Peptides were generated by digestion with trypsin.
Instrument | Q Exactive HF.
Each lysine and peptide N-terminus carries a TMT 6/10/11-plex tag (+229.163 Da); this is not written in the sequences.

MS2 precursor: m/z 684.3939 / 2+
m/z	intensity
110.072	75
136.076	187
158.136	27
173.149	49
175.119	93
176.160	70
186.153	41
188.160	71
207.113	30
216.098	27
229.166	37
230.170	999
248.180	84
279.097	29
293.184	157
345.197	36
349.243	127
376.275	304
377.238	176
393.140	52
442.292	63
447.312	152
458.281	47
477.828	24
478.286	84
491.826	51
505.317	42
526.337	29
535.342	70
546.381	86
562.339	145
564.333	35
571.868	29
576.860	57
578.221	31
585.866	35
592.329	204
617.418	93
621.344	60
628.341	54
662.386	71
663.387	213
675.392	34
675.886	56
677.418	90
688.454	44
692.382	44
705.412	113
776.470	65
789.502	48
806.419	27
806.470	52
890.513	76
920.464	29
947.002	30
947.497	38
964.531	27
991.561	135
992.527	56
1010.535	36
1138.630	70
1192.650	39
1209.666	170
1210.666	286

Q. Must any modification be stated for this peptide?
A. No modification to report.

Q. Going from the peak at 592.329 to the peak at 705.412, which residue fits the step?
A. Gap of 113.083 observed, consistent with residue mass 113.084 for leucine or isoleucine (L/I).

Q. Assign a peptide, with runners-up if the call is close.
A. FTNITGEK
Match confidence: firm, 99%

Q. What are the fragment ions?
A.
  376.275 y1+
  505.317 y2+
  562.339 y3+
  663.387 y4+
  776.470 y5+
  890.513 y6+
  991.561 y7+
  377.238 b1+
  478.286 b2+
  592.329 b3+
  705.412 b4+
  992.527 b7+
  349.243 a1+
  564.333 a3+
  677.418 a4+
  964.531 a7+
  675.392 p-H2O++
  675.886 p-NH3++
  230.170 whole tag